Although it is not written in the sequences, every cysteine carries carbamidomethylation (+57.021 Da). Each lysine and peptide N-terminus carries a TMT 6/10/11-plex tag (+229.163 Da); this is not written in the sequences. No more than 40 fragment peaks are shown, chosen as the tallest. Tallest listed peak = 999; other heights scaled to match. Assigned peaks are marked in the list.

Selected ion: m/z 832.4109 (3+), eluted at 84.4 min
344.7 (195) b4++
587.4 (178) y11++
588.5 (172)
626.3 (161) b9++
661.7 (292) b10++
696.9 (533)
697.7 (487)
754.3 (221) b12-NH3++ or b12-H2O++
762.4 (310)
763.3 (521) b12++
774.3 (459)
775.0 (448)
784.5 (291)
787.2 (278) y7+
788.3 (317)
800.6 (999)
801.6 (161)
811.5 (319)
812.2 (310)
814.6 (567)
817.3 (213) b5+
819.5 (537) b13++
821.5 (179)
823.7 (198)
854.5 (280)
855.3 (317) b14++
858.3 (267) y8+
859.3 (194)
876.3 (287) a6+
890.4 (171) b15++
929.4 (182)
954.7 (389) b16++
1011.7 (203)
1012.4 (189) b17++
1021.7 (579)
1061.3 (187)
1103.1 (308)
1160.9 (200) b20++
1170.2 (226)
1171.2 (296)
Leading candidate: ADR(cit)DESSPYAAMLAAQDVAQR
Confidence: 80%
Other contenders: n/a
Precursor neutral mass: 2494.211 Da

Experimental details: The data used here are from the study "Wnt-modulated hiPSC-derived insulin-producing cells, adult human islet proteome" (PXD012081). The sample comes from Homo sapiens. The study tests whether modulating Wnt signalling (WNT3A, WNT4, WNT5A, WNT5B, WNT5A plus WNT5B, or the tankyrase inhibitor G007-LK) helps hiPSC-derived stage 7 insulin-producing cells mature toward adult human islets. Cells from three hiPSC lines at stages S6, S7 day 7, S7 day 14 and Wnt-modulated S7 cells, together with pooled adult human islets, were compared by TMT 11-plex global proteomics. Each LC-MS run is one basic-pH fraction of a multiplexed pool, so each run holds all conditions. Experimental condition: run type: fraction series; material: hiPSC-derived pancreatic endocrine cells and adult pancreatic islets (mixed in TMT pool); extract: basic pH reversed-phase peptide fraction. The peptides come from proteins digested with trypsin. Measured on Orbitrap Fusion (CID). Fragments were measured at unit resolution, so match them within 0.5 m/z.